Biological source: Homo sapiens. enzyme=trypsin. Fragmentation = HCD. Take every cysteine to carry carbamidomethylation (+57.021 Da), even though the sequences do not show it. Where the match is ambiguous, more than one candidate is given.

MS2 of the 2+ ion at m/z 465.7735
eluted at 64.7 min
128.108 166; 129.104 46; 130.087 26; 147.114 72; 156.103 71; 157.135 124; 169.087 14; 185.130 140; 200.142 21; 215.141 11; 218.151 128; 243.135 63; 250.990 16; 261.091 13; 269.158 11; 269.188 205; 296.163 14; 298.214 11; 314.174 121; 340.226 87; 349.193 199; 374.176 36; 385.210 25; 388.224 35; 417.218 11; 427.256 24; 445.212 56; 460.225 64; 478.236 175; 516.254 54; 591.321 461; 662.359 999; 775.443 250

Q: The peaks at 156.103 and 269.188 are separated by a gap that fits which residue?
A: The difference is 113.085, which corresponds to leucine or isoleucine (L/I), residue mass 113.084.

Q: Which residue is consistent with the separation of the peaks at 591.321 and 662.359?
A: The separation is 71.038, consistent with alanine (A) at residue mass 71.037.

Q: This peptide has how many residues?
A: 8 amino acid residues.

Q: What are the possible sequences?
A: [Acetyl]-LIALEMAK [high, 99%]

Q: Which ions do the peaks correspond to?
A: {"y(6)": 662.359, "y(5)": 591.321, "y(7)": 775.443, "b(2)": 269.188, "y(3)": 349.193, "y(4)": 478.236, "a(1)": 128.108, "int(IA)": 185.130, "y(2)": 218.151, "int(IA-28)": 157.135, "int(ALE)": 314.174, "b(3)": 340.226, "y(1)": 147.114, "b(1)": 156.103, "y(4)-18": 460.225, "int(LE)": 243.135, "int(ALEM)": 445.212, "y(1)-18": 129.104, "int(LEM)": 374.176, "y(7)^2+": 388.224, "y(1)-17": 130.087, "int(IALE)": 427.256, "y(2)-18": 200.142, "y(5)^2+": 296.163, "int(EM)": 261.091, "int(IAL)": 298.214, "int(LE-28)": 215.141}

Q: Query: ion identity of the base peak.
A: What appears at m/z 662.359 is y(6), namely the last 6 residues (ALEMAK), charge 1+.

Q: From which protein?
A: Ethanolamine kinase 2 (ETNK2, Q9NVF9), residues 174 to 181.

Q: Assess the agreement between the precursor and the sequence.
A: theoretical_mz=465.7701; error=+7.4 ppm.